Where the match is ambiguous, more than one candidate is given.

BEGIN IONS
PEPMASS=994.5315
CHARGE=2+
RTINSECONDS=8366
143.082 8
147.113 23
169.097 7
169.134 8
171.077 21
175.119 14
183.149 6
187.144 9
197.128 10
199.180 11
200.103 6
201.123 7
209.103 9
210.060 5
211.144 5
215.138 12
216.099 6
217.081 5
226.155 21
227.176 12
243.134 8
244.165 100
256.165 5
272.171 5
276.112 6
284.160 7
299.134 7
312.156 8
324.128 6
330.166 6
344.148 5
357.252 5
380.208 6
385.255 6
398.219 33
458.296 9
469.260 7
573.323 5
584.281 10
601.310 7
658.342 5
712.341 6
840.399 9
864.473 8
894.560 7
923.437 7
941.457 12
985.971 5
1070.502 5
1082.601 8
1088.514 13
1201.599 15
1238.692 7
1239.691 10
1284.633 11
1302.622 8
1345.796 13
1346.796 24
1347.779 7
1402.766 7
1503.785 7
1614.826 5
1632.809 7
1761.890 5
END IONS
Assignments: y1 +K (147.113); y2 +P (244.165); y3 +I (357.252); y4 +T (458.296); y5 +D (573.323); b3 +LFH (398.219); b4 +A (469.260); b5 +D (584.281); b6 +Q (712.341); b7 +Q (840.399); b8 +T (941.457); b9 +F (1088.514); b10 +L (1201.599); b10++ (601.310); y2-H2O (226.155); b3-H2O (380.208); b8-H2O (923.437); b9-H2O (1070.502); b11-H2O (1284.633); internal IP-CO (183.149); internal LT-CO (187.144); internal LT-H2O (197.128); internal HA (209.103); internal IP (211.144); internal LT (215.138); internal DT (217.081); internal TLD-H2O (312.156); internal HAD (324.128); internal TLD (330.166)
Sequence: LFHADQQTFLTLDTIPK
Est. probability: 99%
Lower-ranked matches: none found
Modifications: none; Formula: C92H142N22O27; Calculated mass: 1987.0415 Da; Precursor mass error: +3.5 ppm; Share of listed intensity explained: 57%; Cleavages seen: 13 of 16; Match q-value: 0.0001; Protein: Inositol 1,4,5-trisphosphate receptor itr-1 (itr-1, Q9Y0A1); Position in protein: 330-346; Species: Caenorhabditis elegans; Neutral mass: 1987.048 Da; Order not shown by the fragments: L1-H3, T11-L12

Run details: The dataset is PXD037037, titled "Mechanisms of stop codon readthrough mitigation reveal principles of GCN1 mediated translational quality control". Species in the dataset: Caenorhabditis elegans and Homo sapiens. The study examines how metazoan cells clear proteins made by stop codon readthrough into the 3′UTR, involving the BAG6 chaperone complex and the ribosome collision sensor GCN1. Proteomics covers affinity pull-downs (GFP-Trap interactome and mRNA pull-down of a YFP reporter) from C. elegans and samples from human HEK293 cells. Protease: trypsin. The spectra come from Q Exactive HF, and fragmentation was by HCD.